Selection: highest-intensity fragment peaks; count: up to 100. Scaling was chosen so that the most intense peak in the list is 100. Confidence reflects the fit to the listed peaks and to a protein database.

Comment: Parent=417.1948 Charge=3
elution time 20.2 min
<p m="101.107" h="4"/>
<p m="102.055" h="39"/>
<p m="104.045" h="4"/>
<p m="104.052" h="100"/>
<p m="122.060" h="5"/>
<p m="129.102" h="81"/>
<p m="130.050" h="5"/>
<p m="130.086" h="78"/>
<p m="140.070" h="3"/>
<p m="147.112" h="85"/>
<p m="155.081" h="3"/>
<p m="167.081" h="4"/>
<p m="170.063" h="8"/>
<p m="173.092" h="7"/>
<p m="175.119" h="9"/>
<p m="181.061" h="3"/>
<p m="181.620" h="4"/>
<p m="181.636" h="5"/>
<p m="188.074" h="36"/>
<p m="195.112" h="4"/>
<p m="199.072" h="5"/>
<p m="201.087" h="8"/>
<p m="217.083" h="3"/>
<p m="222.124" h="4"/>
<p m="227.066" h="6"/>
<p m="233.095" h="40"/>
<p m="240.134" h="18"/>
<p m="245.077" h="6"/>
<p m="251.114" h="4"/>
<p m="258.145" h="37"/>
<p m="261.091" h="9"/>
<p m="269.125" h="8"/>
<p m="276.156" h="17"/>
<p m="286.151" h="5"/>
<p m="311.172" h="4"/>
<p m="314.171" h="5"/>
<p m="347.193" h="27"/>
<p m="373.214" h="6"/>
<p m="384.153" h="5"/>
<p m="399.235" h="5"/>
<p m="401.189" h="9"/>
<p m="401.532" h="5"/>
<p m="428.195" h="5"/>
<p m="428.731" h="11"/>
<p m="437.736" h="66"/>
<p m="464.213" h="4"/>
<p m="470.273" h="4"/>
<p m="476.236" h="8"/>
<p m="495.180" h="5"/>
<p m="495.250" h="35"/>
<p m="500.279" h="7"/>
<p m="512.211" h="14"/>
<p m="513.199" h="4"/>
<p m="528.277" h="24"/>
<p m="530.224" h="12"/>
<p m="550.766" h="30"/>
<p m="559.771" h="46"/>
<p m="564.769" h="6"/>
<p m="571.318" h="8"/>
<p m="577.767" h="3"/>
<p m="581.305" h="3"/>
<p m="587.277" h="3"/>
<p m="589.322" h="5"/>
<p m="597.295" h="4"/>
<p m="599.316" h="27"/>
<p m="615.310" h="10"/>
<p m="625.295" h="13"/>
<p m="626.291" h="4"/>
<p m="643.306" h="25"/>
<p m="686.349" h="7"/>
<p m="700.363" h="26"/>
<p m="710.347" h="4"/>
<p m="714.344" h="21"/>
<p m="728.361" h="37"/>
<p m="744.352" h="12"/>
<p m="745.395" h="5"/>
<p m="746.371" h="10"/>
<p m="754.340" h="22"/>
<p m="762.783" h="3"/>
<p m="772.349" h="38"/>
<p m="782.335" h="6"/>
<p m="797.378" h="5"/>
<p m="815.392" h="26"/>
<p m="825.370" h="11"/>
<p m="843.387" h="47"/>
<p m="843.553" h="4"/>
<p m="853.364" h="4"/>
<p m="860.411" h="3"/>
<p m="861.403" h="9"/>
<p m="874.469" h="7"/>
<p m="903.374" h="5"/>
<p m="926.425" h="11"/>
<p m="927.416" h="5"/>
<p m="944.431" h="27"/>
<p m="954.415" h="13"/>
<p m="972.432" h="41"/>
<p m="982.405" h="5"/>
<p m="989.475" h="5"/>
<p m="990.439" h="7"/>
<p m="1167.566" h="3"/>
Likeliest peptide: MEDERIEAEK
Confidence: very strong
Also possible: none
Mass error: -2.4 ppm; Cleavages seen: 9 of 9; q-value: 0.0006
Peak labels: 147.112 y1 | 276.156 y2 | 347.193 y3 | 476.236 y4 | 589.322 y5 | 373.214 y6(2+) | 874.469 y7 | 437.736 y7(2+) | 495.250 y8(2+) | 559.771 y9(2+) | 261.091 b2 | 129.102 y1-H2O | 130.086 y1-NH3 | 258.145 y2-H2O | 428.731 y7-H2O(2+) | 550.766 y9-H2O(2+) | 233.095 a2 | 625.295 precursor(2+) | 173.092 int(EA-CO) | 201.087 int(EA) | 217.083 int(ED-CO) | 227.066 int(ED-H2O) | 245.077 int(ED) | 286.151 int(ER) | 314.171 int(IEA) | 399.235 int(ERI) | 470.273 int(RIEA) | 528.277 int(ERIE) | 530.224 int(EDER) | 101.107 Imm-K | 102.055 Imm-E | 104.052 Imm-M

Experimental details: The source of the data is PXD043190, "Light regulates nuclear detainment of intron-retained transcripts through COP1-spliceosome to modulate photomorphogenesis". Sample: Arabidopsis thaliana. The sample: genotype: DCS3 overexpression (HA tag); treatment: immunoprecipitation bait DCS3 (HA tag). The peptides come from proteins digested with trypsin. The peptide ions were fragmented by HCD; the mass spectrometer was Orbitrap Fusion.